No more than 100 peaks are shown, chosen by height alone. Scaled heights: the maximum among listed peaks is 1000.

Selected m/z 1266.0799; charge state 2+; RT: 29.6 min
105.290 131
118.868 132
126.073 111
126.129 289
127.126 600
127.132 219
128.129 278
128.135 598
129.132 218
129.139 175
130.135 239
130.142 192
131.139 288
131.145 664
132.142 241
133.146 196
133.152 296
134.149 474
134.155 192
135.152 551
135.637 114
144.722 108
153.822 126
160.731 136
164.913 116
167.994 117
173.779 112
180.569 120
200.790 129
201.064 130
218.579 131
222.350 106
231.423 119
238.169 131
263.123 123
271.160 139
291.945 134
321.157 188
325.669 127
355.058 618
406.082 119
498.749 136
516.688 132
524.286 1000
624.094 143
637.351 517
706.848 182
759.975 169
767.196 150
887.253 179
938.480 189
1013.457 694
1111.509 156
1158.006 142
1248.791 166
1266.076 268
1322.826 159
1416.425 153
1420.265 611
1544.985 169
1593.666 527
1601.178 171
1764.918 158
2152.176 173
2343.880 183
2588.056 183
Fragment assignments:
  126.129 reporter ion
  127.126 reporter ion
  127.132 reporter ion
  128.129 reporter ion
  128.135 reporter ion
  129.132 reporter ion
  129.139 reporter ion
  130.135 reporter ion
  130.142 reporter ion
  131.139 reporter ion
  131.145 reporter ion
  132.142 reporter ion
  133.146 reporter ion
  133.152 reporter ion
  134.149 reporter ion
  134.155 reporter ion
  135.152 reporter ion
  321.157 y2-NH3
  524.286 y4
  637.351 b4
  938.480 b7
  1013.457 y9
  1266.076 prec^2
  1593.666 y15
Sequence: [+304.2071]-SSASVSDSSGFSDSESADSVYR
Reliability: 0.60

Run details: Source organism: Mus musculus. Experimental condition: run type: fraction series; material: white adipose tissue; fraction: basic pH reverse phase fraction 12. Proteolytic enzyme: trypsin. Run on Q Exactive HF, fragmented with HCD.